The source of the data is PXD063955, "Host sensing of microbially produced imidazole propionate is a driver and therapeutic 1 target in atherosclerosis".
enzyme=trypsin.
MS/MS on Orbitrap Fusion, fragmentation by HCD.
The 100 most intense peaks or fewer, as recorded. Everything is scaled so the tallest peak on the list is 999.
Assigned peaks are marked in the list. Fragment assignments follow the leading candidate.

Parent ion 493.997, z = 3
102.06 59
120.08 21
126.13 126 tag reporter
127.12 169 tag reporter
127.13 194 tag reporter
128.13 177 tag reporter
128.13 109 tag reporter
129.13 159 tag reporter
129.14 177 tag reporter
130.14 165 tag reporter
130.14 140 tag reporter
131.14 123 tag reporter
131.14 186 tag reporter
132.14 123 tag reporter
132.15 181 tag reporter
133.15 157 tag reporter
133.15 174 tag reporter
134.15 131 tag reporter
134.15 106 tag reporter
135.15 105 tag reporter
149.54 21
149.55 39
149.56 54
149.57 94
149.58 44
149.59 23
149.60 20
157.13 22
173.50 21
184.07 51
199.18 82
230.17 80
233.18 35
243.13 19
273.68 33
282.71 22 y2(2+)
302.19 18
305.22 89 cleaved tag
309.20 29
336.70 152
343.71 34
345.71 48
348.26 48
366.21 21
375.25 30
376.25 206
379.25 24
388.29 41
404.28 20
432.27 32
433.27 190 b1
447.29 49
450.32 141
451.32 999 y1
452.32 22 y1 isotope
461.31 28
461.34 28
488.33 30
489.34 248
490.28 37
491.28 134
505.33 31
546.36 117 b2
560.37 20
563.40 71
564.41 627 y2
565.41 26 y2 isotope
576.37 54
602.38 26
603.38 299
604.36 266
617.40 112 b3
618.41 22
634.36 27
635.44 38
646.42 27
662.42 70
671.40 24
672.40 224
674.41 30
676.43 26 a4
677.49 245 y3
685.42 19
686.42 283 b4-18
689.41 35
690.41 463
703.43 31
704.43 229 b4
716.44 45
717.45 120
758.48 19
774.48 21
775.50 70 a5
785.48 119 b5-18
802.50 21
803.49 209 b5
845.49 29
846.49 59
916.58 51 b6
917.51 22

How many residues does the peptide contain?
8 residues in total.

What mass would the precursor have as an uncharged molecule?
Using (m/z − 1.00728) × 3, the mass is 1478.969 Da.

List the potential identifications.
#1 (tmtpro)-QLASVILK(tmtpro), probability 99%

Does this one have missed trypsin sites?
No missed cleavages.